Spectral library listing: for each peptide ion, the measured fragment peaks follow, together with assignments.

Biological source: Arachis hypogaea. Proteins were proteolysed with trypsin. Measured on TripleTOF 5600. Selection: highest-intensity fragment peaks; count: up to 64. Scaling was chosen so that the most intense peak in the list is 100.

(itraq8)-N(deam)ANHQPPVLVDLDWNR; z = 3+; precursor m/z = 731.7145
Mz 110.072 Int 59 <imm H>
Mz 126.056 Int 6
Mz 141.096 Int 8
Mz 143.101 Int 7
Mz 145.106 Int 8
Mz 147.109 Int 6
Mz 155.095 Int 5
Mz 159.092 Int 13 <imm W>
Mz 169.135 Int 30 <int(PV-CO)>
Mz 175.120 Int 16 <y1>
Mz 185.167 Int 5
Mz 195.113 Int 8 <int(PP)>
Mz 197.130 Int 27 <int(PV)>
Mz 201.183 Int 10
Mz 213.161 Int 5 <int(VL)>
Mz 219.194 Int 7
Mz 266.125 Int 7 <int(HQ)>
Mz 272.137 Int 10 <y2-NH3>
Mz 289.165 Int 5 <y2>
Mz 294.183 Int 20
Mz 305.209 Int 8 <whole tag>
Mz 310.215 Int 18 <int(PVL)>
Mz 328.188 Int 6 <int(LVD)>
Mz 344.147 Int 5 <int(DLD)>
Mz 379.268 Int 8
Mz 407.266 Int 19 <int(PPVL)>
Mz 419.240 Int 5
Mz 420.237 Int 70 <b1>
Mz 441.191 Int 7
Mz 458.210 Int 8 <y3-NH3>
Mz 475.242 Int 84 <y3>
Mz 491.275 Int 23 <b2>
Mz 506.332 Int 8 <int(PPVLV)>
Mz 577.322 Int 10 <a3>
Mz 587.301 Int 6 <b3-H2O>
Mz 590.272 Int 8 <y4>
Mz 605.318 Int 100 <b3>
Mz 621.360 Int 12 <int(PPVLVD)>
Mz 697.357 Int 8
Mz 703.356 Int 64 <y5>
Mz 714.375 Int 17
Mz 714.381 Int 11 <a4>
Mz 714.405 Int 6
Mz 742.374 Int 23
Mz 742.377 Int 38 <b4>
Mz 759.401 Int 38
Mz 818.375 Int 28 <y6>
Mz 842.436 Int 5
Mz 842.442 Int 9 <a5>
Mz 849.475 Int 8
Mz 853.406 Int 8 <b5-NH3>
Mz 870.429 Int 31
Mz 870.435 Int 28 <b5>
Mz 871.449 Int 5
Mz 917.437 Int 29 <y7>
Mz 917.467 Int 9
Mz 1030.529 Int 54 <y8>
Mz 1129.597 Int 24 <y9>
Mz 1226.647 Int 59 <y10>
Mz 1227.689 Int 9
Mz 1323.677 Int 17
Mz 1323.703 Int 44 <y11>
Mz 1323.709 Int 75
Mz 1324.751 Int 10
How sure: 99%